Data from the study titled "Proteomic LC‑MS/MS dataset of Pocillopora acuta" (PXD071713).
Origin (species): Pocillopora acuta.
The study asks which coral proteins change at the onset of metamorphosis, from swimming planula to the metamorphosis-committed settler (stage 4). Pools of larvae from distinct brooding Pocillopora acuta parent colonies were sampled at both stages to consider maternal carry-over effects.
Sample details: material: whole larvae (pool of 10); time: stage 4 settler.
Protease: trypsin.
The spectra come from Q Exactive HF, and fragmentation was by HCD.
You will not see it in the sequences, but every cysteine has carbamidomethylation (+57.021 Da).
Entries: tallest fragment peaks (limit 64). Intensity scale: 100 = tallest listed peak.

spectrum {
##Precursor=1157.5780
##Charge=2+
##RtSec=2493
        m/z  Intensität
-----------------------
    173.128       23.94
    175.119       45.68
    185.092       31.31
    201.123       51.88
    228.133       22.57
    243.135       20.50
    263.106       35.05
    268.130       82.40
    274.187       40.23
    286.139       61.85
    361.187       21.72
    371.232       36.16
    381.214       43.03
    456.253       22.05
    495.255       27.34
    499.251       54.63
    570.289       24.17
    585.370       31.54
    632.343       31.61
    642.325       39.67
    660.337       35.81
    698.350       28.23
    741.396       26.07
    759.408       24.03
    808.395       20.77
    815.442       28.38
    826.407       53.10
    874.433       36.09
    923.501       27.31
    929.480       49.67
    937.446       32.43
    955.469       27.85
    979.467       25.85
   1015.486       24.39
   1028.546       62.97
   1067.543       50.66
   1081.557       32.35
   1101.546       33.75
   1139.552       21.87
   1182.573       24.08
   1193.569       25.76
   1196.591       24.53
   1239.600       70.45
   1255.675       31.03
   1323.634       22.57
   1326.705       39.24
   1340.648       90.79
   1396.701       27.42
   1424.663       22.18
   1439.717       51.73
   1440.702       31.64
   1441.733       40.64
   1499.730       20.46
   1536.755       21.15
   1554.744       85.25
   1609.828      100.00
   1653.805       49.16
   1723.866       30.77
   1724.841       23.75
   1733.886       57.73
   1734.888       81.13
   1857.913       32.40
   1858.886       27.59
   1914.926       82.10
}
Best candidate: SLLEFN[+0.9840]PADANIVNAQVQDVR
ID confidence: moderate, 75%
Other candidates: SLLEFNPADANIVNAQVQDVR as its M+1 isotope [very low, 20%]
From protein: Dystonin (pdam_00009389, A0A3M6TLA7) | Protein positions: 6243-6263
Marked peaks, taking the likeliest candidate:
- 175.119: y1 +R
- 274.187: y2 +V
- 815.442: y7
- 929.480: y8 +N
- 1028.546: y9 +V
- 1255.675: y11 +NI
- 1326.705: y12 +A
- 1441.733: y13 +D
- 1609.828: y15 +PA
- 1724.841: y16 +N[+0.9840]
- 201.123: b2 +SL
- 1499.730: b14
- 173.128: a2